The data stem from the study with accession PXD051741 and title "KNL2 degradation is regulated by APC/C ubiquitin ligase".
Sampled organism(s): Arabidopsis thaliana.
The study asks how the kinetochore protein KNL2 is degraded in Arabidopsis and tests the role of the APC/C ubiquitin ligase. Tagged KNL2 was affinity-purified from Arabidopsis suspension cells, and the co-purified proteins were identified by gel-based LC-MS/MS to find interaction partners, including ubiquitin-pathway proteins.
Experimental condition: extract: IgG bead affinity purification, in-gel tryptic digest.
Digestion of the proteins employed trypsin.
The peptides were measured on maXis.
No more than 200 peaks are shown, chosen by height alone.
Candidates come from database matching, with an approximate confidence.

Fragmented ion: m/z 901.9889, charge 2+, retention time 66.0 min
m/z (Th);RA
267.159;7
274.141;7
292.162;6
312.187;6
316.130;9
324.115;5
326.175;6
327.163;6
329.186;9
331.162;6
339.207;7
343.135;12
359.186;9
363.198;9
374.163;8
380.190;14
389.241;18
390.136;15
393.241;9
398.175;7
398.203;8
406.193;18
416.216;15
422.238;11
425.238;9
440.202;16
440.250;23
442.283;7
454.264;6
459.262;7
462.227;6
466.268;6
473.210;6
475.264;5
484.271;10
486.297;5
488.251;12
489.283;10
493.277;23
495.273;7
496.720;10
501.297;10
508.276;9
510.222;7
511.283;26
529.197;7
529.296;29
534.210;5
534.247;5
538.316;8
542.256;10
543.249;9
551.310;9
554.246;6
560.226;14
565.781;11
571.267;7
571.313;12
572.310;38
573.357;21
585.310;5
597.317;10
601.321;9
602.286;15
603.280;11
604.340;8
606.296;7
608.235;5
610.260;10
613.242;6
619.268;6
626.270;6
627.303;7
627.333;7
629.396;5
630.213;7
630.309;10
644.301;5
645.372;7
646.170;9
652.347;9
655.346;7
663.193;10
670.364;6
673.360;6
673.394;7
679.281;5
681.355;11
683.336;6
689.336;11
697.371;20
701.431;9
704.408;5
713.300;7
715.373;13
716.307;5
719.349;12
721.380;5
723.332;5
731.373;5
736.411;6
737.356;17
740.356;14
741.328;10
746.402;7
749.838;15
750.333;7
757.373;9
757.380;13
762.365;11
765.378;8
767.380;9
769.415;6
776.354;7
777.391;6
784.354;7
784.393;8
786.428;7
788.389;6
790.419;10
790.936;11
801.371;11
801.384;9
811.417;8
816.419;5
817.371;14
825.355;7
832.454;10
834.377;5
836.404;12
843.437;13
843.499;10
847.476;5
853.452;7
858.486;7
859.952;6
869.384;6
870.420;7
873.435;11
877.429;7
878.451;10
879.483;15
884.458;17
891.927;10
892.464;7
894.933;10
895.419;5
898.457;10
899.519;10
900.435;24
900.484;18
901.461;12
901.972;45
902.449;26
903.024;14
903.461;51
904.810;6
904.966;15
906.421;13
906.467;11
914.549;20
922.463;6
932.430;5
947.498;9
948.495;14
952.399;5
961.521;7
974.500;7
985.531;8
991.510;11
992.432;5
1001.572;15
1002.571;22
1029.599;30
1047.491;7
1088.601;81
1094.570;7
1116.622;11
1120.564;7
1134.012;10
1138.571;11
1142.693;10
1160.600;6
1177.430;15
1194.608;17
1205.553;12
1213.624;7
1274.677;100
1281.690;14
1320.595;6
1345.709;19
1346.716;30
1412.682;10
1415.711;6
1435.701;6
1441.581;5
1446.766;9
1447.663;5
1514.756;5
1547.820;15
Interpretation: AAITTAWSSPLMLALEK (99%)
Mods: none; Mass error: -0.9 ppm; Bond coverage: 10 of 16; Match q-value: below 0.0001; Precursor neutral mass: 1801.963 Da; Order not fixed by the main ion series: A1-I3, P10-L11, L13-A14, L15-K17
Assigned peaks:
- y11, 1274.677
- y10, 1088.601
- y12 13C, 1346.716
- b6, 529.296
- b6-H2O, 511.283
- b5-H2O, 440.250
- y5, 573.357
- y8, 914.549
- b7-H2O, 697.371
- y12, 1345.709
- y3, 389.241
- y9, 1001.572
- y14, 1547.820
- b7, 715.373
- y9++, 501.297
- y13, 1446.766
- b8-H2O, 784.393
- b4-H2O, 339.207
- internal TTA, 274.141
- y12++, 673.360
- y6, 704.408